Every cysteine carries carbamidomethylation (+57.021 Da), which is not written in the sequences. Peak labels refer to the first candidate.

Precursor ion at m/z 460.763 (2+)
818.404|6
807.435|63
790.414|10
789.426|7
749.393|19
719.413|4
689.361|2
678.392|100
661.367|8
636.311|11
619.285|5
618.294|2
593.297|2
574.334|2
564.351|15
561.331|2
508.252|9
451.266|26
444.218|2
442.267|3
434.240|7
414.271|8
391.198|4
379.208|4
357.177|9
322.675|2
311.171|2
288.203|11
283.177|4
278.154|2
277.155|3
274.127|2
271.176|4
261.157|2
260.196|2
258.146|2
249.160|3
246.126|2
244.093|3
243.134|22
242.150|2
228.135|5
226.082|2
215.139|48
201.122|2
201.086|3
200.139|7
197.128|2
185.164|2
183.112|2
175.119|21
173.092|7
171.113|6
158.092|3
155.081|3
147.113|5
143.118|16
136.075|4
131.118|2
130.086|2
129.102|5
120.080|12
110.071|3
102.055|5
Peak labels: 102.06 = Imm-E, 136.08 = Imm-Y, 158.09 = y(1)-NH3, 175.12 = y(1), 200.14 = internal NI-CO, 215.14 = a(2), 226.08 = internal EN-H2O, 228.14 = internal NI, 243.13 = b(2), 244.09 = internal EN, 249.16 = internal IY-CO, 271.18 = y(2)-NH3, 277.16 = internal IY, 288.20 = y(2), 357.18 = b(3), 391.20 = internal NIY, 434.24 = y(3)-NH3, 451.27 = y(3), 564.35 = y(4), 661.37 = y(5)-NH3, 678.39 = y(5), 789.43 = y(6)-H2O, 790.41 = y(6)-NH3, 807.44 = y(6)
Plausible peptides:
* IENIYIR - 0.99
PTMs: none | Chemical formula: C42H69N11O12 | Calculated mass: 919.5127 Da | Share of listed intensity explained: 69% | Order not shown by the fragments: none

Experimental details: Sample: Homo sapiens. Proteolytic enzyme: trypsin. The data come from Orbitrap Fusion Lumos.